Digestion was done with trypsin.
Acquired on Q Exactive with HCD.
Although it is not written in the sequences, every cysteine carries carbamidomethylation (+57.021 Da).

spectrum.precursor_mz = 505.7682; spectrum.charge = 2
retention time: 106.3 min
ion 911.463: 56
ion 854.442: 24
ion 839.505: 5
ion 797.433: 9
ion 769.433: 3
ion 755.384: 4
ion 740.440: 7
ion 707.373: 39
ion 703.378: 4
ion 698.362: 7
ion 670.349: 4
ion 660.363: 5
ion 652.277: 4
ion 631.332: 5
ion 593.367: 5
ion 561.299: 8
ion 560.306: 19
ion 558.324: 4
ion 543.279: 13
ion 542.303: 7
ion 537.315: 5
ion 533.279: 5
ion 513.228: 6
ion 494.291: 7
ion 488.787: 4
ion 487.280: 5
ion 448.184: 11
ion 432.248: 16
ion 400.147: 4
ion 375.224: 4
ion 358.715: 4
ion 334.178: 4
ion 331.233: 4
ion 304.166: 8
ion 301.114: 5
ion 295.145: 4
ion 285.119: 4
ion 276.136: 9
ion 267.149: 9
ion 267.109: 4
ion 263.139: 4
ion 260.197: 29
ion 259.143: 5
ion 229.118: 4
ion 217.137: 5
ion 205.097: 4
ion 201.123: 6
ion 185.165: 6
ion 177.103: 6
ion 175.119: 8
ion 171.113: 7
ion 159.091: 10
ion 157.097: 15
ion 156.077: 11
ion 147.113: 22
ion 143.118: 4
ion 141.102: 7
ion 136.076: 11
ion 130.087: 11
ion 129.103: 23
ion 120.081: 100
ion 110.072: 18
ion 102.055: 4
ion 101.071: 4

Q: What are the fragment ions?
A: {"147.113": "y1", "260.197": "y2", "375.224": "y3", "432.248": "y4", "560.306": "y5", "707.373": "y6", "854.442": "y7", "911.463": "y8", "157.097": "b2", "304.166": "b3", "130.087": "y1-NH3", "543.279": "y5-NH3", "129.103": "a2", "177.103": "internal-GF-CO", "201.123": "internal-DI-CO", "205.097": "internal-GF", "229.118": "internal-DI", "267.149": "internal-FF-CO", "276.136": "internal-FQ", "295.145": "internal-FF", "301.114": "internal-QGD", "448.184": "internal-FQGD", "101.071": "Q immonium", "120.081": "F immonium"}

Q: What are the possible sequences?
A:
1. VGFFQGDIK, 0.99

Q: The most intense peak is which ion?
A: Ion: F immonium. m/z: 120.081. Corresponds to the immonium ion of phenylalanine.